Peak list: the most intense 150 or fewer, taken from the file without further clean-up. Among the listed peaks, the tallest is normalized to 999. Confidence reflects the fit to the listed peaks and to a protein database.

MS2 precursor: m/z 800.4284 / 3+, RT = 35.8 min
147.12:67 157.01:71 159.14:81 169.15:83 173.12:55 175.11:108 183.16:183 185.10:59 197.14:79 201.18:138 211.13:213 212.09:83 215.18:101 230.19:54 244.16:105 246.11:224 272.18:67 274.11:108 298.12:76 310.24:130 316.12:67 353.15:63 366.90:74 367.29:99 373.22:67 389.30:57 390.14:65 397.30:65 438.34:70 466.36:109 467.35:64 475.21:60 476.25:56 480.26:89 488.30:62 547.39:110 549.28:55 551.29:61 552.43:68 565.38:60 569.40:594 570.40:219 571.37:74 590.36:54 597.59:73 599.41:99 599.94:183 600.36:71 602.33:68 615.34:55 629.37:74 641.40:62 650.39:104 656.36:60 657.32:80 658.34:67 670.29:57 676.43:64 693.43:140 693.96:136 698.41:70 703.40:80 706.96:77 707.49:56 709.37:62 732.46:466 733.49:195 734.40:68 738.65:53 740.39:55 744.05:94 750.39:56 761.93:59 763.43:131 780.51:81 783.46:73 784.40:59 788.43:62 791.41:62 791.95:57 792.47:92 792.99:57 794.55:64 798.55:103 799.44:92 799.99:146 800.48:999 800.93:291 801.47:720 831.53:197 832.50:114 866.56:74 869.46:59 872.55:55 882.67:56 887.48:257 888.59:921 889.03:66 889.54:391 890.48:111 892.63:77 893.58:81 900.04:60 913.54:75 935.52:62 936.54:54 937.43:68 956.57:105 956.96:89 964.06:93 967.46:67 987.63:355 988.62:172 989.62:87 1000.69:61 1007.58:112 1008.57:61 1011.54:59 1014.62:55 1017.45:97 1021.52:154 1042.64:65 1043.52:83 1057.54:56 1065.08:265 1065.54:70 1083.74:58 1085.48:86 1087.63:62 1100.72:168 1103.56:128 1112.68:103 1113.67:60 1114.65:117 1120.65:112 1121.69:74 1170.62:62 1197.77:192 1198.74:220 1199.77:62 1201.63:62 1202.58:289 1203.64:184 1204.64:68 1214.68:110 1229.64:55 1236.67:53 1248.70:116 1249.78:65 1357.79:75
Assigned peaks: 159.14 -> a(2)+; 169.15 -> b(2)-H2O+; 175.11 -> y(1)+; 316.12 -> b(3)+; 366.90 -> y(6)++; 373.22 -> y(3)+; 466.36 -> b(8)++; 569.40 -> y(5)+; 570.40 -> y(5)+ isotope; 599.41 -> y(11)++; 650.39 -> b(12)++; 656.36 -> b(6)+; 706.96 -> b(13)++; 732.46 -> y(6)+; 733.49 -> y(6)+ isotope; 831.53 -> y(7)+; 832.50 -> y(7)+ isotope; 872.55 -> y(16)++; 888.59 -> y(8)+; 913.54 -> b(8)-H2O+; 987.63 -> y(9)+; 988.62 -> y(9)+ isotope; 1042.64 -> y(19)++; 1100.72 -> y(10)+; 1103.56 -> b(10)+; 1197.77 -> y(11)+; 1202.58 -> b(11)+; 1203.64 -> b(11)+ isotope
Top hit: VSEPNEKFDGVPLVGVYPVPTR [99%]
Modified residues: none; Monoisotopic mass: 2398.2533 Da; Precursor mass error: +4.2 ppm; Bonds covered: 13 of 21; From protein: Peptidase S8 and S53 subtilisin kexin sedolisin (Nmar_1545, A9A4Y7); Precursor neutral mass: 2398.263 Da

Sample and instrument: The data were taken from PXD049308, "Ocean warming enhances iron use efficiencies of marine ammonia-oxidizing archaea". Organism: Nitrosopumilus maritimus SCM1. Sample details: strain: SCM1; material: whole cells; medium: trace metal clean medium with 1 mM ammonia. The digest was prepared with trypsin. MS instrument: Orbitrap Fusion. The fragment scans are low resolution (about ±0.5 m/z).